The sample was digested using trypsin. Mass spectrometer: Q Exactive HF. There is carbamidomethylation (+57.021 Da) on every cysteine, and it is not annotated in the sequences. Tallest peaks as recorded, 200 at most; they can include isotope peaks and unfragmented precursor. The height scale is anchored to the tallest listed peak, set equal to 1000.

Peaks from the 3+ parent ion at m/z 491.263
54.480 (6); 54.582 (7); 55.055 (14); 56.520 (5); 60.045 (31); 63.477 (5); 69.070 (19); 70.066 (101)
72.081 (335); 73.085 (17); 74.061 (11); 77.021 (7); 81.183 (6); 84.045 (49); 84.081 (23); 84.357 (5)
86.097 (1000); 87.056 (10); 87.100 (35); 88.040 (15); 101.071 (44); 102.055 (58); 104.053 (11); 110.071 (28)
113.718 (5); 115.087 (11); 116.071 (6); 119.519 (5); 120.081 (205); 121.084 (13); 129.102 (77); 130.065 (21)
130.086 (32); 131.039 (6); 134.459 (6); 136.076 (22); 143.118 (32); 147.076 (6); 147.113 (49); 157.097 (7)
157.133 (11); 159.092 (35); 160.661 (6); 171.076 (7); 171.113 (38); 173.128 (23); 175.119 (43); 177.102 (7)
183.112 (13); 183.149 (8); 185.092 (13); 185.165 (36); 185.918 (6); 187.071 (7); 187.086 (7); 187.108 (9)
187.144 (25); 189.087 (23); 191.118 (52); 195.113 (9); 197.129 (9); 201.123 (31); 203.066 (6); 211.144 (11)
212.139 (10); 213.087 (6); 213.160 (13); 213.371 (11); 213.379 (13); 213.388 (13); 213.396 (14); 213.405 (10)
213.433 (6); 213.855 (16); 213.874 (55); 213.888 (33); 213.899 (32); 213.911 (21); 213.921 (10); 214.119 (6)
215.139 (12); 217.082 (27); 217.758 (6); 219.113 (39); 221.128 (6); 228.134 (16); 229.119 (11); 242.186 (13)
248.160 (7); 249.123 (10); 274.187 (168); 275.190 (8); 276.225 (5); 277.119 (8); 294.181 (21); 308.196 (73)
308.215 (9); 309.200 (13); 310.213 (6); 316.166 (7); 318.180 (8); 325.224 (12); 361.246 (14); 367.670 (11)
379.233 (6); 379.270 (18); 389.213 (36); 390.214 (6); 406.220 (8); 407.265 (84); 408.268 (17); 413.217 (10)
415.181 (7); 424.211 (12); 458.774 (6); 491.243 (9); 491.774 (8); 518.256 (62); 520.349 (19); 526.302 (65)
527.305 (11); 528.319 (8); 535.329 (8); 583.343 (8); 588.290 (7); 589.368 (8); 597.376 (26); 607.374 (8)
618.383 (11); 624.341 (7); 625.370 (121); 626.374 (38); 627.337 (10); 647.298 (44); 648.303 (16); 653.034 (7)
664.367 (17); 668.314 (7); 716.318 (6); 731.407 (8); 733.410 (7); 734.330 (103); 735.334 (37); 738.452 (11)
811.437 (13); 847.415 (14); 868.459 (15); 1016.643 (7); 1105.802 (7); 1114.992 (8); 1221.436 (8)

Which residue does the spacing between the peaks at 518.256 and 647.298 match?
Spacing 129.042 -> glutamate (E), residue mass 129.043.

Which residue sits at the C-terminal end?
R (arginine).

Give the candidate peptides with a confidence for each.
FAPPLVISEEDVR
P(correct): 99%

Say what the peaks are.
60.045 = immonium S | 70.066 = immonium P | 72.081 = immonium V | 73.085 = immonium V 13C | 84.045 = immonium E-18 | 86.097 = immonium L/I | 87.100 = immonium L/I 13C | 88.040 = immonium D | 102.055 = immonium E | 120.081 = immonium F | 121.084 = immonium F 13C | 173.128 = IS-28 internal | 175.119 = y1 | 183.112 = IS-18 internal | 183.149 = PL-28 internal | 185.165 = LV-28 internal | 189.087 = SE-28 internal | 191.118 = a2 | 195.113 = y3^2 | 201.123 = IS internal | 211.144 = PL internal | 213.160 = LV internal | 217.082 = SE internal | 219.113 = b2 | 274.187 = y2 | 275.190 = y2 13C | 308.196 = PPL internal | 309.200 = PPL internal 13C | 310.213 = PLV internal | 316.166 = b3 | 367.670 = y6^2 | 379.233 = APPL internal | 389.213 = y3 | 390.214 = y3 13C | 407.265 = PPLV internal | 408.268 = PPLV internal 13C | 413.217 = b4 | 424.211 = y7^2 | 518.256 = y4 | 520.349 = PPLVI internal | 526.302 = b5 | 527.305 = b5 13C | 597.376 = a6 | 625.370 = b6 | 626.374 = b6 13C | 627.337 = y11^2 | 647.298 = y5 | 648.303 = y5 13C | 716.318 = y6-18 | 734.330 = y6 | 735.334 = y6 13C | 738.452 = b7 | 847.415 = y7

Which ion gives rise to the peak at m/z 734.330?
What appears at m/z 734.330 is y6, namely the last 6 residues (SEEDVR), charge 1+.

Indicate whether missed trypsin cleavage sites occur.
The peptide contains none.